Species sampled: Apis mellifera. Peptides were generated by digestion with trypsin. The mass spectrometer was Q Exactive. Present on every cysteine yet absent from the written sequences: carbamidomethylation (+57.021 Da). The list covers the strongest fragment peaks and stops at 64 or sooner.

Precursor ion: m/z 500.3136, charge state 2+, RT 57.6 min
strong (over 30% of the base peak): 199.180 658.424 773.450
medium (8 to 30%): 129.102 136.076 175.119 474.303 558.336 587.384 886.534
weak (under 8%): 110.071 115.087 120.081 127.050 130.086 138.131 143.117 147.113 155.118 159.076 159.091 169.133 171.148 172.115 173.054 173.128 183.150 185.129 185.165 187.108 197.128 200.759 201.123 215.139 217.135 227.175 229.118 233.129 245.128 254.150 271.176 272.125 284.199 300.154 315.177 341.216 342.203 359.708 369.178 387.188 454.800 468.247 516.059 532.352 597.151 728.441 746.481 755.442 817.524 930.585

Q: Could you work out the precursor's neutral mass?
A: Multiplying (m/z − 1.00728) by 2 gives a neutral mass of 998.613 Da.

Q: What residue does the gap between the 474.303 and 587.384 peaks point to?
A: Spacing 113.081 -> leucine or isoleucine (L/I), residue mass 113.084.

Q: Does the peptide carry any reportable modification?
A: Negative.

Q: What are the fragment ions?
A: y1 +R at 175.119 | y4 +SVL at 474.303 | y5 +L at 587.384 | y6 +A at 658.424 | y7 +D at 773.450 | y8 +I at 886.534 | b2 +II at 227.175 | b3 +D at 342.203 | y2-NH3 at 271.176 | y7-H2O at 755.442 | a2 at 199.180 | internal LS-CO at 173.128 | internal AL at 185.129 | internal SV at 187.108 | internal LS at 201.123 | internal ID at 229.118 | internal IDA at 300.154 | internal DALS at 387.188

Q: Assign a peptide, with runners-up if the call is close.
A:
#1 IIDALSVLR: 0.99